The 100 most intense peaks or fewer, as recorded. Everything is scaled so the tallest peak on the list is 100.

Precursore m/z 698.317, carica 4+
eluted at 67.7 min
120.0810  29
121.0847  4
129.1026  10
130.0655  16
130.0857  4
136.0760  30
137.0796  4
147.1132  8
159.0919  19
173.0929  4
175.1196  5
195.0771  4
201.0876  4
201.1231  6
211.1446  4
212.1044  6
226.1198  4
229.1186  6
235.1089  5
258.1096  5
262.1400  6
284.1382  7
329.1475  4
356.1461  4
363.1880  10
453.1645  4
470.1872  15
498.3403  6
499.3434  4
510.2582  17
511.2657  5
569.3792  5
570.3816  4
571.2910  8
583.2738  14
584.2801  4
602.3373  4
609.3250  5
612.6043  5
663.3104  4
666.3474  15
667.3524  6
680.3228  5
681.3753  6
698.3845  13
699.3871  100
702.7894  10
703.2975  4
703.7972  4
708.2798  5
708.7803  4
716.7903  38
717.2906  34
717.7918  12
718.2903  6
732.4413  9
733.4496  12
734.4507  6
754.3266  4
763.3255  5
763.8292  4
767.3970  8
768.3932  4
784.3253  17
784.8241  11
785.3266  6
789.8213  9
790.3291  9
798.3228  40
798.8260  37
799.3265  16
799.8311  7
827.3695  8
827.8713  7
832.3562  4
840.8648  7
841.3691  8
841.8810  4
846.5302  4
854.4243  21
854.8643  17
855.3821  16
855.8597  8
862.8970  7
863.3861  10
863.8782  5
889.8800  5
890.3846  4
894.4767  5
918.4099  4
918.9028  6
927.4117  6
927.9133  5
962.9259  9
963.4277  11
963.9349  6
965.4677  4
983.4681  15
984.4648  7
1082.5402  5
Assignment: NPEETSM(ox)DRLGADYIVESTGVFTDK
Confidence: 0.90
Runners-up: n/a
PTMs: oxidation on M7
Formula: C118H184N30O46S
Share of listed intensity explained: 41%
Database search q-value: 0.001
Measured neutral mass: 2789.239 Da
Peak labels:
y1 147.1132
y2 262.1400
y3 363.1880
y4 510.2582
y5 609.3250
y6 666.3474
y7 767.3970
y8 854.4243
y9 983.4681
y10 1082.5402
b2 212.1044
b4 470.1872
b14²⁺ 798.3228
b15²⁺ 854.8643
y1-H2O 129.1026
y1-NH3 130.0857
y3-H2O²⁺ 173.0929
y9-H2O 965.4677
b2-NH3 195.0771
b4-NH3 453.1645
b13-NH3²⁺ 708.2798
b14-NH3²⁺ 789.8213
VE-CO internal 201.1231
VE internal 229.1186
PEE internal 356.1461
Imm-F 120.0810
Imm-Y 136.0760
Imm-F 13C 121.0847
Imm-Y 13C 137.0796
y4 13C 511.2657
y6 13C 667.3524
b13-NH3²⁺ 13C 708.7803
y7 13C 768.3932
b14-NH3²⁺ 13C 790.3291
b14²⁺ 13C 798.8260
b14²⁺ 13C2 799.3265
b14²⁺ 13C3 799.8311
y9 13C 984.4648

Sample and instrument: Proteins were proteolysed with trypsin. Ions fragmented via HCD.